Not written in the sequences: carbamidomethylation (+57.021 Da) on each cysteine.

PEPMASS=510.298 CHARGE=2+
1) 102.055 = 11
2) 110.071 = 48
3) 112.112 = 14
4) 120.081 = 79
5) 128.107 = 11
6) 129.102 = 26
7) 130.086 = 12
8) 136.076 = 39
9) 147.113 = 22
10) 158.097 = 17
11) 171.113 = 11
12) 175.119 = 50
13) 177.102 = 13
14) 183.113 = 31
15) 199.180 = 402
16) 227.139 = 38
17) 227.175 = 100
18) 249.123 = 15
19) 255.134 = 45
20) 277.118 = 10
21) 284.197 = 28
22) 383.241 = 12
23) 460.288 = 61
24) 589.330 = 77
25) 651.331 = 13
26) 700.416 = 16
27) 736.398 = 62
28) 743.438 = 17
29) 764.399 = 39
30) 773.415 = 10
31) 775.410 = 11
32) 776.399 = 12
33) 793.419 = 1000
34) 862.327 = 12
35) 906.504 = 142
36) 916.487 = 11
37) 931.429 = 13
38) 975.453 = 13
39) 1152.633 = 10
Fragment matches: immonium E 102.055; immonium F 120.081; IG internal 171.113; y1 175.119; a2 199.180; b2 227.175; FE-CO internal 249.123; FE internal 277.118; b3 284.197; y4 460.288; y5 589.330; y6 736.398; y7-H2O 775.410; y7-NH3 776.399; y7 793.419; y8 906.504
Candidate peptides: {"IIGFETAIR": "very high, 99%"}
PTMs: none
Formula: C47H78N12O13
Calculated monoisotopic mass: 1018.5811 Da
Share of listed intensity explained: 81%
Stretches of unproven order: T6-I8

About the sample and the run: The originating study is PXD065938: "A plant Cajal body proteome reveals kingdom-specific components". Organism of origin: Nicotiana benthamiana. The sample: material: leaf nuclear fractions and isolated Cajal bodies; extract: fluorescence-activated sorted nuclei and particles, crosslink reversed; method: label-free, Orbitrap Exploris 480, top20 HCD; pooled peak list. Peptides were generated by digestion with trypsin. Fragments with a clear isotope pattern were recalculated as singly charged ions.